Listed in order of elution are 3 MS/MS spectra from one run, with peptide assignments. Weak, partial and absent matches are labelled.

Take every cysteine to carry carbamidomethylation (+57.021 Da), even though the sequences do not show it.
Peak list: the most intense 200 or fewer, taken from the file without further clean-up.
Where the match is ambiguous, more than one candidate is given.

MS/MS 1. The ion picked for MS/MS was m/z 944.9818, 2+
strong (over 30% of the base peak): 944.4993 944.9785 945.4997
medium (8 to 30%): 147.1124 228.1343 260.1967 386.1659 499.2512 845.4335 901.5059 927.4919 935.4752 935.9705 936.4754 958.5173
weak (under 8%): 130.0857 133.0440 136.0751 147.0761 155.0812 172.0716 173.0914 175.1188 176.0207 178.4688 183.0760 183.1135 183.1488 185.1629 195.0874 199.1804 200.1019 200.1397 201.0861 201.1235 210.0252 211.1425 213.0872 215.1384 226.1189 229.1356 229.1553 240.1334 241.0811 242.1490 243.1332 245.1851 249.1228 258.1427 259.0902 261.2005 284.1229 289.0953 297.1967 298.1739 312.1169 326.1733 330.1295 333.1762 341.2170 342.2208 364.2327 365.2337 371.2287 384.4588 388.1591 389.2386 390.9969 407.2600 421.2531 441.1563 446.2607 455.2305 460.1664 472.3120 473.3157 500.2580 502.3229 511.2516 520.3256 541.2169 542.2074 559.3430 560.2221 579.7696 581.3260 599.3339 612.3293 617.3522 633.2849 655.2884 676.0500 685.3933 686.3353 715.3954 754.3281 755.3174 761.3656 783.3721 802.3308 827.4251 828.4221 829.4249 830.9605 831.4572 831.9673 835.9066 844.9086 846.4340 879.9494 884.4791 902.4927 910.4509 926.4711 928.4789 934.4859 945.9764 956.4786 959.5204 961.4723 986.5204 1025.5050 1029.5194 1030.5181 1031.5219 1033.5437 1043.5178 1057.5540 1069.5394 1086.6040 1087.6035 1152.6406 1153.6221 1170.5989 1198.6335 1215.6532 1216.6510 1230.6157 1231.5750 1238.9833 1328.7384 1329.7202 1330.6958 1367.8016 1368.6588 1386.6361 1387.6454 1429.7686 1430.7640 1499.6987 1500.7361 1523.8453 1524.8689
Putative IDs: no confident match
Neutral mass: 1887.949 Da

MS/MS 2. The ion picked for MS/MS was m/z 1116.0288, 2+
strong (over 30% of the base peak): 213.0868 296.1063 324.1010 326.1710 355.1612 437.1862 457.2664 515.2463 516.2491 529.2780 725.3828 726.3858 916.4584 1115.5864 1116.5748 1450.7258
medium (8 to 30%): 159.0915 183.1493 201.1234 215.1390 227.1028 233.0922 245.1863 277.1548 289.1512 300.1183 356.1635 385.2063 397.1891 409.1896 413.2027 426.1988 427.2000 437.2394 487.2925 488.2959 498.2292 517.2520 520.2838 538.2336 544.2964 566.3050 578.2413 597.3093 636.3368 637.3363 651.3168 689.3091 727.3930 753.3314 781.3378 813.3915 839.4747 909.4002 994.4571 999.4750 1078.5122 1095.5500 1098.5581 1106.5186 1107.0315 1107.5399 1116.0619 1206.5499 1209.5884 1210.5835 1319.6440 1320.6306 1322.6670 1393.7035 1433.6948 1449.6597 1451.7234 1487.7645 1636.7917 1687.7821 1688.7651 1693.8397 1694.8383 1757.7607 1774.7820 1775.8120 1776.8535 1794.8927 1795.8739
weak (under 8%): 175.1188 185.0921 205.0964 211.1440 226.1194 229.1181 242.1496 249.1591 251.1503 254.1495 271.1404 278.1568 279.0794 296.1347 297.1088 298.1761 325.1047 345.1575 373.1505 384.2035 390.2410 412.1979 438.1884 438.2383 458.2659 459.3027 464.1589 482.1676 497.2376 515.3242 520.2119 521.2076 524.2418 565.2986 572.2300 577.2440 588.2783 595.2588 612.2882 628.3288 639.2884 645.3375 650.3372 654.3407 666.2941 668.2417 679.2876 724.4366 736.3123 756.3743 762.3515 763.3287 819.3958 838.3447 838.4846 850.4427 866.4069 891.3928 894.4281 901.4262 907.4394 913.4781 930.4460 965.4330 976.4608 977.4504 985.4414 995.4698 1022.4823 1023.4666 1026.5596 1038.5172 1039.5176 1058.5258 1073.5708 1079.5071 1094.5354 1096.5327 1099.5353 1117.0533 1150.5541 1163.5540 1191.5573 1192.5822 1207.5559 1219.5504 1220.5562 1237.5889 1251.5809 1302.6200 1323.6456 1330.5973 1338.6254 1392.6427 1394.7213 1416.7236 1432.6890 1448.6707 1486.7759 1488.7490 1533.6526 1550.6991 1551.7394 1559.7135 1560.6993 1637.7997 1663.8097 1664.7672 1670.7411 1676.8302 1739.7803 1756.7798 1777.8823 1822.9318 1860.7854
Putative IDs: not identified
Neutral mass: 2230.043 Da

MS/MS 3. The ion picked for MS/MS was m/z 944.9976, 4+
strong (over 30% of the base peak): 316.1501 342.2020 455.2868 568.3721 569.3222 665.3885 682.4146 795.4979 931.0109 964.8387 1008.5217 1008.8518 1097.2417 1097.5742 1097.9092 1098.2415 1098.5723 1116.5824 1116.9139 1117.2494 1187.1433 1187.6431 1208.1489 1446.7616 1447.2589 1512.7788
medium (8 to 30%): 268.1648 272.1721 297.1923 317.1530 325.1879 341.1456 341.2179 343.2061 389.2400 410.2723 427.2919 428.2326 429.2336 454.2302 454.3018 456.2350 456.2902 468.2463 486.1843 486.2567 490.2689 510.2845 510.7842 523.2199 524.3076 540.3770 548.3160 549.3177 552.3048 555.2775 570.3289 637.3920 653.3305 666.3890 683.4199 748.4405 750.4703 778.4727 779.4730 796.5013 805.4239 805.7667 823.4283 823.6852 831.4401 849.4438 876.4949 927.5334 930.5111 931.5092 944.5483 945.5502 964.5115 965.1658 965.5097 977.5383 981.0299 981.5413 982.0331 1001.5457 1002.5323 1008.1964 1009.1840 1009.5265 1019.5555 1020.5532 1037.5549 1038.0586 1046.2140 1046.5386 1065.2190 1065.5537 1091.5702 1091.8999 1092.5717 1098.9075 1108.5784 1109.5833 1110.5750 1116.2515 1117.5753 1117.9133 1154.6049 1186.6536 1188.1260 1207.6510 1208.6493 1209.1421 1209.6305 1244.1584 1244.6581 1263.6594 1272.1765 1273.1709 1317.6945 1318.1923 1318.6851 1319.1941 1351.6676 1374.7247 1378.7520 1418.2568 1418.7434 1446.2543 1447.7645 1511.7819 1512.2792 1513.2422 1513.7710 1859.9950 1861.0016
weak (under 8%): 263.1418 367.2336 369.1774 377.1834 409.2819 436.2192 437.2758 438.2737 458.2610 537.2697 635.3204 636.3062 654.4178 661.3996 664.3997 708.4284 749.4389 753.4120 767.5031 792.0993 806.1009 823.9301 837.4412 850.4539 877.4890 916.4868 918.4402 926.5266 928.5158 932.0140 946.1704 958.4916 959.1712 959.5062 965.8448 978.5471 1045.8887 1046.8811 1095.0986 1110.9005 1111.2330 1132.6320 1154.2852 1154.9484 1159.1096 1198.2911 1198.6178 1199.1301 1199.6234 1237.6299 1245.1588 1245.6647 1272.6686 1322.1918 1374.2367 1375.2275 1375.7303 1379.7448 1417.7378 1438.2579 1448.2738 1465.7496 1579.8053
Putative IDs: not identified
Neutral mass: 3775.961 Da

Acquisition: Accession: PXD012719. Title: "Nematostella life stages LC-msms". The sample under study is from Nematostella vectensis. Protein cleavage by trypsin. Mass spectrometer Q Exactive, fragmentation HCD.